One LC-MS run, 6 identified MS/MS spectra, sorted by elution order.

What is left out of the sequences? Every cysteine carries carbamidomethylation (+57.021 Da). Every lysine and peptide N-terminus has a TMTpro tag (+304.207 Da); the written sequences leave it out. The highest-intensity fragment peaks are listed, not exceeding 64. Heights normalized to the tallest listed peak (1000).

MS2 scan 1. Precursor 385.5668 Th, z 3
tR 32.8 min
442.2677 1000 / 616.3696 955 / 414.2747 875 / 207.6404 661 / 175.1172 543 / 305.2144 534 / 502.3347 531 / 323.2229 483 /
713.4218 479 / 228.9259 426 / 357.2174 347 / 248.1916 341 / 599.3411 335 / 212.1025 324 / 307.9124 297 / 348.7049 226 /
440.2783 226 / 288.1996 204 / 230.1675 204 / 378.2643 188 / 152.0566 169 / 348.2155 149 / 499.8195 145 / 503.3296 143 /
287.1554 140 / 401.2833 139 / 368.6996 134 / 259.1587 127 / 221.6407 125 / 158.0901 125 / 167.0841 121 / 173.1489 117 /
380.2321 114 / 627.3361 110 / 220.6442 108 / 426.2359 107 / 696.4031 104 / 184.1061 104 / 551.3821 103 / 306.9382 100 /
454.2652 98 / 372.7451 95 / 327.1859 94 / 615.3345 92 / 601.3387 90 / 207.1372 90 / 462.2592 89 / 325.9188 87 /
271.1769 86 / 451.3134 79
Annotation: 158.0901 (y1-NH3), 175.1172 (y1), 184.1061 (PN-CO internal), 212.1025 (PN internal), 221.6407 (b1(2+)), 271.1769 (y2-NH3), 288.1996 (y2), 327.1859 (b3(2+)), 348.2155 (y6-H2O(2+)), 348.7049 (y6-NH3(2+)), 357.2174 (y6(2+)), 368.6996 (b4-H2O(2+)), 401.2833 (y3), 414.2747 (a1), 442.2677 (b1), 502.3347 (y4), 599.3411 (y5-NH3), 616.3696 (y5), 696.4031 (y6-NH3), 713.4218 (y6)
Ranking:
1. HPNTLLR, very strong, 99%
Chemical formula: C45[13C]7H88N14[15N]2O13 | Intensity explained: 55%

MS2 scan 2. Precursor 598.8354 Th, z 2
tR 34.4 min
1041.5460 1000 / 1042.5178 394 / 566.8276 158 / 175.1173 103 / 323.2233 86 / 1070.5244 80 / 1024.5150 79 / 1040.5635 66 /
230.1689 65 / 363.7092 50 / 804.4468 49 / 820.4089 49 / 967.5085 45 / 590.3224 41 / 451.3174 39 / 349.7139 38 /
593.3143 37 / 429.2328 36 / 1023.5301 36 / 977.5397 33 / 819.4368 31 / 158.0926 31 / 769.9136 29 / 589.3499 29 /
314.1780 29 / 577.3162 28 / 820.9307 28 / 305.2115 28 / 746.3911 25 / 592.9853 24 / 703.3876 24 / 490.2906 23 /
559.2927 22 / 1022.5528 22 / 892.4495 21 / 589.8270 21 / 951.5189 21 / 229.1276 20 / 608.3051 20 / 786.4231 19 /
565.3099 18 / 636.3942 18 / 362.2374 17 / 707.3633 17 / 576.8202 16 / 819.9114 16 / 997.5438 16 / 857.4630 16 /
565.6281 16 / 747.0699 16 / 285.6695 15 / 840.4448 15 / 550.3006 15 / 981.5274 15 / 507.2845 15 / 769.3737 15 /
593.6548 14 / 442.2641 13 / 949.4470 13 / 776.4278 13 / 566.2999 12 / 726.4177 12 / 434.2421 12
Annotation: 158.0926 (y1-NH3), 175.1173 (y1), 229.1276 (y2-NH3), 305.2115 (intact tag), 362.2374 (b1), 490.2906 (b2), 589.8270 (prec-H2O(2+)), 590.3224 (prec-NH3(2+)), 608.3051 (y6), 804.4468 (b6), 951.5189 (b7), 1022.5528 (b8)
Ranking:
1. GQVGGTFAR, strong, 90%
Chemical formula: C46[13C]7H86N14[15N]2O15 | Intensity explained: 12%

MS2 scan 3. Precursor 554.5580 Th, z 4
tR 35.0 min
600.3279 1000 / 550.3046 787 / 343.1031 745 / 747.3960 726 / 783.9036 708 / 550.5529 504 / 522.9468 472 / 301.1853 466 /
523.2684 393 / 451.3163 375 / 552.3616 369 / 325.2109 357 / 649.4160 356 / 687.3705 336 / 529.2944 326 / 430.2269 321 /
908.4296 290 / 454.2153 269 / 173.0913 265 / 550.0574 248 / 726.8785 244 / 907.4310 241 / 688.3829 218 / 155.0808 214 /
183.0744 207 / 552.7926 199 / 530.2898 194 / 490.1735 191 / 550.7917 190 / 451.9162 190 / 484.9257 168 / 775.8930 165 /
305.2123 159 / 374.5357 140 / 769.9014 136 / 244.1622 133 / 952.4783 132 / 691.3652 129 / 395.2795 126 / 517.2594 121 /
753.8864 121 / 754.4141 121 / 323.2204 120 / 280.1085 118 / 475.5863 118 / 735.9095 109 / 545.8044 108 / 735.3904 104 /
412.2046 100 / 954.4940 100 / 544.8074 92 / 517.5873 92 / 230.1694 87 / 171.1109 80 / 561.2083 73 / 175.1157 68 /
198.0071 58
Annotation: 305.2123 (intact tag), 325.2109 (y3(2+)), 374.5357 (b7(3+)), 451.3163 (y1), 484.9257 (b10(3+)), 522.9468 (b11(3+)), 550.0574 (prec-H2O(4+)), 550.3046 (prec-NH3(4+)), 550.5529 (prec-NH3(4+) iso1), 552.3616 (y2), 552.7926 (b7-NH3(2+)), 649.4160 (y3), 691.3652 (b9(2+)), 726.8785 (b10(2+)), 783.9036 (b11(2+))
Ranking:
1. RGGNRFEPYANPTK, strong, 90%
Chemical formula: C86[13C]14H157N25[15N]4O27 | Intensity explained: 36%

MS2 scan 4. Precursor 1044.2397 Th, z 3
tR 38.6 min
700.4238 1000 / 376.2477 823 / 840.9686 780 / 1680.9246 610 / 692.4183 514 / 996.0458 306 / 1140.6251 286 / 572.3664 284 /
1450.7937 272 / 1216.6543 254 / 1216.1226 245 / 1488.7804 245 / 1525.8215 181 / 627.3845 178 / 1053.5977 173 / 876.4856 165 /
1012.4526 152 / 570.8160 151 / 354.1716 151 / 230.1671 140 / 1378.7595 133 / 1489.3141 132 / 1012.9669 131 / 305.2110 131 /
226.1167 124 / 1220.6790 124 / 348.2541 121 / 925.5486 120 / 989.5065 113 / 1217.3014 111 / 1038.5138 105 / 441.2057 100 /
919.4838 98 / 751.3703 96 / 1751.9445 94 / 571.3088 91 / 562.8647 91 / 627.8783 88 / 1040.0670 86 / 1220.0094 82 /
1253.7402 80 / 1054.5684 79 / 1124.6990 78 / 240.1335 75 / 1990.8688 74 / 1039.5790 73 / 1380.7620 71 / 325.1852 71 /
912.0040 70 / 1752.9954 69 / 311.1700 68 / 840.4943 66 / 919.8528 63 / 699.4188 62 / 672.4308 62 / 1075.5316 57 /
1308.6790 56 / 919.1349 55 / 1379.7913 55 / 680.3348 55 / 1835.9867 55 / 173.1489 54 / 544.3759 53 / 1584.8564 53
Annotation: 226.1167 (QP internal), 240.1335 (PAA internal), 305.2110 (intact tag), 311.1700 (PAAA internal), 325.1852 (PVQ internal), 348.2541 (a1), 354.1716 (QPQ internal), 376.2477 (b1), 441.2057 (PQQS internal), 544.3759 (a3), 562.8647 (y5(2+)), 572.3664 (b3), 627.3845 (y6(2+)), 672.4308 (a4), 692.4183 (y4), 700.4238 (b4), 840.9686 (y11(2+)), 876.4856 (y12(2+)), 912.0040 (y13(2+)), 925.5486 (b6), 996.0458 (y15(2+)), 1039.5790 (y16(2+)), 1053.5977 (b7), 1140.6251 (b8), 1253.7402 (y6), 1450.7937 (b12), 1680.9246 (y11), 1751.9445 (y12)
Ranking:
1. APVQPQQSPAAAPGGTDEKPSGK, very strong, 99%
Chemical formula: C118[13C]21H227N31[15N]6O43 | Intensity explained: 65%

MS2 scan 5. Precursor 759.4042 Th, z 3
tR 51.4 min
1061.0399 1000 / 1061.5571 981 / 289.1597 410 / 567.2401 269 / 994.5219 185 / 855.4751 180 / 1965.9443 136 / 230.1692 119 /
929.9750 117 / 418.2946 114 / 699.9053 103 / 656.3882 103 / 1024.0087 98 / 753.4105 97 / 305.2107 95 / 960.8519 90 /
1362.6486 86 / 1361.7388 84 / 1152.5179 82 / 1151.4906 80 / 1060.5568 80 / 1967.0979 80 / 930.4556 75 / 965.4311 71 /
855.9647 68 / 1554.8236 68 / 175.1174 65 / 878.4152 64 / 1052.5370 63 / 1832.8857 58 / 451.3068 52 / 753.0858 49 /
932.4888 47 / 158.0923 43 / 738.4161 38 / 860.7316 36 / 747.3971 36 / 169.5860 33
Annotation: 158.0923 (y1-NH3), 175.1174 (y1), 289.1597 (y3), 305.2107 (intact tag), 418.2946 (b1), 567.2401 (y11-H2O(2+)), 656.3882 (b6(2+)), 699.9053 (b7(2+)), 753.4105 (prec-H2O(3+)), 855.4751 (b10(2+)), 878.4152 (y8), 929.9750 (y14(2+)), 965.4311 (y9), 994.5219 (b12(2+)), 1151.4906 (y11)
Ranking:
1. IFQKGESPVDYDGGR, very strong, 99%
Chemical formula: C89[13C]14H160N22[15N]4O31 | Intensity explained: 37%

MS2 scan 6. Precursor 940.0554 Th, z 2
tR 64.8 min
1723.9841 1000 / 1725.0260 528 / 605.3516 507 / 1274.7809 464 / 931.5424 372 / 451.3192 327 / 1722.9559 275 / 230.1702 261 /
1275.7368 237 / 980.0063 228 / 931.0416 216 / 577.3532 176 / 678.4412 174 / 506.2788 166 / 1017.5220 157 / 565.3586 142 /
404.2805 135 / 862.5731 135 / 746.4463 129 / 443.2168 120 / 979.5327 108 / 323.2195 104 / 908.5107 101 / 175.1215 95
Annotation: 451.3192 (y1), 565.3586 (y2), 577.3532 (a3), 605.3516 (b3), 678.4412 (y3), 862.5731 (y5), 931.0416 (prec-H2O(2+)), 931.5424 (prec-NH3(2+)), 1274.7809 (y9)
Ranking:
1. NSVPLSDALLNK, strong, 90%
Chemical formula: C71[13C]14H145N17[15N]4O25 | Intensity explained: 41%

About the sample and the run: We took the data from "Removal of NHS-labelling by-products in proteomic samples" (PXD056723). The study's record names Homo sapiens and Bos taurus. Sample details: strain: Expi293; material: cell line tryptic peptides; treatment: Tris quench. The protease used was trypsin. Instrument used: Orbitrap Ascend. Fragmentation used: HCD.